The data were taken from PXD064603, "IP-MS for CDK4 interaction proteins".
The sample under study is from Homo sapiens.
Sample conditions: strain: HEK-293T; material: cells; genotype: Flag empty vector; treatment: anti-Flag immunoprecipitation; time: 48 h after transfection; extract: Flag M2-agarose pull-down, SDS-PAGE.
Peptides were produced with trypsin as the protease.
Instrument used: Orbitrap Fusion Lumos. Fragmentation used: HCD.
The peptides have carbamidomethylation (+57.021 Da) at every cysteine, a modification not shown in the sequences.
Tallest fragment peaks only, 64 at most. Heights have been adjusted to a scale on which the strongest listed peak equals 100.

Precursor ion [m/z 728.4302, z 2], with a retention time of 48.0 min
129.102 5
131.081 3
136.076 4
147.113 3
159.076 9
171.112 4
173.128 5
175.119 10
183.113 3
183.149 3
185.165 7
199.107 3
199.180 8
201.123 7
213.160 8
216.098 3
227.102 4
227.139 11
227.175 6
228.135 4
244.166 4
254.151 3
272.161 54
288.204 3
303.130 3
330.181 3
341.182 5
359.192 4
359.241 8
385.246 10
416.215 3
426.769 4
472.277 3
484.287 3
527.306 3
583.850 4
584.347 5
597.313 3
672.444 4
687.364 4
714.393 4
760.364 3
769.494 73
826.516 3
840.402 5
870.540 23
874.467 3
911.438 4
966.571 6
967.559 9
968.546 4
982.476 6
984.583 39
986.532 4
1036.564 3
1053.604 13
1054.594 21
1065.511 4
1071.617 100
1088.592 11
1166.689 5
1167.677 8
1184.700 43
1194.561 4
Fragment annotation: y1+ +R 175.119 | y2+ +L 288.204 | y3+ +A 359.241 | y6+ +SLL 672.444 | y7+ +P 769.494 | y8+ +T 870.540 | y9+ +N 984.583 | y10+ +S 1071.617 | y11+ +L 1184.700 | b2+ +SA 159.076 | b3+ +I 272.161 | b4+ +L 385.246 | b5+ +S 472.277 | b7+ +NT 687.364 | y8-H2O++ 426.769 | y9-H2O+ 966.571 | y9-NH3+ 967.559 | y9-NH3++ 484.287 | y10-H2O+ 1053.604 | y10-NH3+ 1054.594 | y10-H2O++ 527.306 | y11-H2O+ 1166.689 | y11-NH3+ 1167.677 | y11-H2O++ 583.850 | b3-H2O+ 254.151 | a2+ 131.081 | a3+ 244.166 | internal TP-CO 171.112 | internal LS-CO 173.128 | internal LS-H2O 183.113 | internal TP 199.107 | internal IL-CO 199.180 | internal LS 201.123 | internal NT 216.098 | internal IL 227.175 | internal SNT 303.130 | internal LSNT 416.215 | y11-H2O++ M+1 584.347
Match: SAILSNTPSLLALR
Conf.: confident, 99%
Precursor mass error: +0.1 ppm
Taxon: Homo sapiens
Measured neutral mass: 1454.846 Da